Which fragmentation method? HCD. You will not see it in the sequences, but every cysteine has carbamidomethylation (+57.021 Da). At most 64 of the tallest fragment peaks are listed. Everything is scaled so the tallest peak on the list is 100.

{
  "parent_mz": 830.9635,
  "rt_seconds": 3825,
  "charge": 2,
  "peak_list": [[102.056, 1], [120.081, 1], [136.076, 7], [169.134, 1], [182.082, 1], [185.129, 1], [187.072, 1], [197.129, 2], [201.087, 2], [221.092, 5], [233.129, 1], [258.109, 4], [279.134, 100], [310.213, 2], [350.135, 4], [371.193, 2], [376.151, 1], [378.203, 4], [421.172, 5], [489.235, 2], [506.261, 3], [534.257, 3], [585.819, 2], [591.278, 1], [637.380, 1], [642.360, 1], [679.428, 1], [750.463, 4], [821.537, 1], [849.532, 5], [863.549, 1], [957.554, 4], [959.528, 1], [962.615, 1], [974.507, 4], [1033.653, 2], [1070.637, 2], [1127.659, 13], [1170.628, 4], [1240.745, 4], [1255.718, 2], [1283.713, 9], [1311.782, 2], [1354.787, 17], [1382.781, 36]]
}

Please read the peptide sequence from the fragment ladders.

Taking the precursor at m/z 830.9635 with its charge of 2+, we get a neutral mass of 1659.912 Da.

y fragments, read from the C-terminus, starting with one water and one proton (19.018):
y1 182.082: +163.064 = Y
y2 279.134: +97.052 = P
y3 378.203: +99.069 = V
y(n) 957.554: +579.351 = a gap, not read here
y(n) 1070.637: +113.083 = L/I
y(n) 1127.659: +57.022 = G
y(n) 1240.745: +113.086 = L/I
y(n) 1311.782: +71.037 = A
Whole peptide (MH+) minus the last y ion: 349.14 = possibly W + Y (order not shown)

b ladder from the N-terminus, baseline proton = 1.007:
b2 221.092: +220.085 = possibly G + Y (order not shown)
b3 350.135: +129.043 = E
b4 421.172: +71.037 = A
b5 534.257: +113.085 = L/I
b6 591.278: +57.021 = G
b(n) 974.507: +383.229 = a gap, not read here
b(n) 1170.628: +196.121 = possibly P + V (order not shown)
b(n) 1283.713: +113.085 = L/I
b(n) 1382.781: +99.068 = V
Spacing between the final b ion and MH+ minus water: 260.13 = possibly L/I + M(+15.99), or P + Y (order not shown)

Between the cleavages of b 974.507 and y 957.554, by the precursor mass: 270.13 = possibly N + R (order not shown)

So far the sequence reads <220.085>EALGL<270.13><196.121>LVPY, with masses in place of the unread parts. I and L are not distinguished.

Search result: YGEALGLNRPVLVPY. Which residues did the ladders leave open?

- YG: calculated 220.085, observed 220.085
- NR: calculated 270.144, observed 270.13
- PV: calculated 196.121, observed 196.121
Total: 1659.898 Da calculated, 1659.912 Da from the precursor.

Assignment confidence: near certain, 99%
Explained peaks: 102.056 [immonium E], 136.076 [immonium Y], 169.134 [internal-PV-CO], 182.082 [y1], 185.129 [internal-AL], 187.072 [internal-GE], 197.129 [internal-PV], 201.087 [internal-EA], 221.092 [b2], 258.109 [internal-GEA], 279.134 [y2], 310.213 [internal-PVL], 350.135 [b3], 371.193 [internal-GEAL], 378.203 [y3], 421.172 [b4], 506.261 [a5], 534.257 [b5], 585.819 [b11^2], 591.278 [b6], 642.360 [b12^2], 957.554 [y8], 974.507 [b9], 1070.637 [y9], 1127.659 [y10], 1170.628 [b11], 1240.745 [y11], 1255.718 [a12], 1283.713 [b12], 1311.782 [y12], 1354.787 [a13], 1382.781 [b13]